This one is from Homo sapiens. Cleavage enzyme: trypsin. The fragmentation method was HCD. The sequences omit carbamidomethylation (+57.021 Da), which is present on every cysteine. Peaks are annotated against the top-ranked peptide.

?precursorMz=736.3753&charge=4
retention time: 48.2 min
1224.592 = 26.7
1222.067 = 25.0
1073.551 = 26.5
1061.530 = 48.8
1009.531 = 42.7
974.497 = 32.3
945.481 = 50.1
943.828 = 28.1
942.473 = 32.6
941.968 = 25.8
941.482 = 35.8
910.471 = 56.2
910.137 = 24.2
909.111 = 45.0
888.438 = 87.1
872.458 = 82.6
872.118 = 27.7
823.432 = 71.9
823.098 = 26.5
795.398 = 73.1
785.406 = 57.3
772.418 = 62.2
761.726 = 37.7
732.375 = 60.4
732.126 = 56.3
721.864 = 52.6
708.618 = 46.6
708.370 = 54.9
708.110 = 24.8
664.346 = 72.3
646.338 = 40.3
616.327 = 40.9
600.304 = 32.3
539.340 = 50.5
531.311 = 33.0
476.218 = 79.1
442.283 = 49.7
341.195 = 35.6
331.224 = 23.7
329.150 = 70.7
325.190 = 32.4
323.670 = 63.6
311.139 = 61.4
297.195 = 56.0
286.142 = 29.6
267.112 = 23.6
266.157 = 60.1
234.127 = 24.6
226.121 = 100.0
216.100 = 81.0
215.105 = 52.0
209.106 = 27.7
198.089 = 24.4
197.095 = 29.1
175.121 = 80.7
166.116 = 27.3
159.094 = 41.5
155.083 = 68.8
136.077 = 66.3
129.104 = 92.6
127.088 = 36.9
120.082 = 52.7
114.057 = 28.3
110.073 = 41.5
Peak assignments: 175.121 = y1 | 331.224 = y2 | 166.116 = y2 2+ | 531.311 = y4 | 266.157 = y4 2+ | 646.338 = y5 | 323.670 = y5 2+ | 600.304 = y9 2+ | 664.346 = y10 2+ | 721.864 = y11 2+ | 795.398 = y12 2+ | 888.438 = y13 2+ | 1073.551 = y16 2+ | 761.726 = y17 3+ | 785.406 = y18 3+ | 823.098 = y19 3+ | 872.118 = y20 3+ | 910.137 = y21 3+ | 943.828 = y22 3+ | 114.057 = b1 | 215.105 = b2 | 329.150 = b3 | 476.218 = b4 | 872.458 = b14 2+ | 197.095 = b2-H2O | 311.139 = b3-H2O | 732.126 = parent-NH3 4+ | 198.089 = int. TN-H2O | 209.106 = int. AH | 216.100 = int. TN | 267.112 = int. HE | 110.073 = imm H | 120.082 = imm F | 136.077 = imm Y | 159.094 = imm W | 732.375 = parent-NH3 4+ M+1 | 823.432 = y19 3+ M+1 | 910.471 = y21 3+ M+1
Sequence: (+42.01)-ATNFLAHEKIWFDKFKYDDAERR 0.99
PTMs: acetylation on the N-terminus; Calculated monoisotopic mass: 2941.4511 Da; Error: +7.1 ppm; Matched intensity: 62%; Protein: Elongation factor 1-delta (EEF1D, P29692); Location: 2-24; Species: Homo sapiens